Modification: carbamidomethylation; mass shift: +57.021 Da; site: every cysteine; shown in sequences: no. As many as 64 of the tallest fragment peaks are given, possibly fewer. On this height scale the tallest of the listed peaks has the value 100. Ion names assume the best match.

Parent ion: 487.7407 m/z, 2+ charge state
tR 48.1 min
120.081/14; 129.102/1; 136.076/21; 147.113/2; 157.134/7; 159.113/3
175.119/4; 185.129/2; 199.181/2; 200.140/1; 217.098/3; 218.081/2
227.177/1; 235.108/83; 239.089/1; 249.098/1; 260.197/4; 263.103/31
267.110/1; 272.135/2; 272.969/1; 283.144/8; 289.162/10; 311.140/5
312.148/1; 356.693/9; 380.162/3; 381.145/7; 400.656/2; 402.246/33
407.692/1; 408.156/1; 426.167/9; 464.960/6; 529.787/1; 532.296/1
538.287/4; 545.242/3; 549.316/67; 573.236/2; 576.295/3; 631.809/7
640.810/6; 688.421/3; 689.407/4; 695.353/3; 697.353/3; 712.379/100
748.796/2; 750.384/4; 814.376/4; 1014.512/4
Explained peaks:
175.119: y1+ +R
289.162: y2+ +N
402.246: y3+ +I
549.316: y4+ +F
712.379: y5+ +Y
356.693: y5++
263.103: b2+ +N[Deamidated]F
426.167: b3+ +Y
573.236: b4+ +F
272.135: y2-NH3+
695.353: y5-NH3+
408.156: b3-H2O+
235.108: a2+
545.242: a4+
283.144: FY-CO internal
311.140: FY internal
120.081: F immonium
136.076: Y immonium
Candidate peptides:
- N[Deamidated]FYFINR [99%]
PTMs: deamidation on N1; Formula: C47H63N11O12; Matched intensity: 80%; Bond coverage: 5 of 6; Neutral mass: 973.467 Da

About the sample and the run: The specimen is from Homo sapiens. Digestion protease: trypsin. Fragmentation type: HCD.